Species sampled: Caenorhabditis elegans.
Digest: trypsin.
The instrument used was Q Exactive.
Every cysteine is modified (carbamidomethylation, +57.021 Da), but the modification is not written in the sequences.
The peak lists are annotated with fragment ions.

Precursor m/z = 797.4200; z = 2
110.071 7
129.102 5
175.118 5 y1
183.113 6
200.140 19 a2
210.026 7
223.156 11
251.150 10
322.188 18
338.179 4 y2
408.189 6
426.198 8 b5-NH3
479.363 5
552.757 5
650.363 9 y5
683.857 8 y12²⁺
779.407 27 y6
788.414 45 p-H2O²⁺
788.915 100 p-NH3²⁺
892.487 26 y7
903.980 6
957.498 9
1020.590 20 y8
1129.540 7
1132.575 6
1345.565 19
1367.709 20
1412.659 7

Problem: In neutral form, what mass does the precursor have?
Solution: 1592.825 Da, from (m/z − 1.00728) × 2.

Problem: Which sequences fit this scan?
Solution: QVAGSMKLELAQYR (prob. 99%)